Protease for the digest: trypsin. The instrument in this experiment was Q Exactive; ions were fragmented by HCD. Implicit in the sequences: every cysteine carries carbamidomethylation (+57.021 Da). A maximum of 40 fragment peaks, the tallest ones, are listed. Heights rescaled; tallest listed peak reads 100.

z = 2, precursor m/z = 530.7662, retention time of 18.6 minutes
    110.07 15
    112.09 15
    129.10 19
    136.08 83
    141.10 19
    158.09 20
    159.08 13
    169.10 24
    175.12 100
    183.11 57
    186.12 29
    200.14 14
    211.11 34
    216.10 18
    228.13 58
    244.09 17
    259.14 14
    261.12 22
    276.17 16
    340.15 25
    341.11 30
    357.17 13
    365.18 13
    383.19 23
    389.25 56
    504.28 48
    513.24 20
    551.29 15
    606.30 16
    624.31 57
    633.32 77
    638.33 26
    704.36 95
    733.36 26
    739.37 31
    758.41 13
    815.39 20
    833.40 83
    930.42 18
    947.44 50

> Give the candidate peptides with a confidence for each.
LNEAEDLTR 99%

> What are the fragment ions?
R-NH3 immonium = 112.09; y1-NH3 = 158.09; y1 = 175.12; a2 = 200.14; b2-NH3 = 211.11; NE-CO internal = 216.10; b2 = 228.13; NE internal = 244.09; y2-NH3 = 259.14; y2 = 276.17; b3-NH3 = 340.15; b3 = 357.17; y3 = 389.25; y4 = 504.28; y5 = 633.32; y6 = 704.36; y7-H2O = 815.39; y7 = 833.40; y8-NH3 = 930.42; y8 = 947.44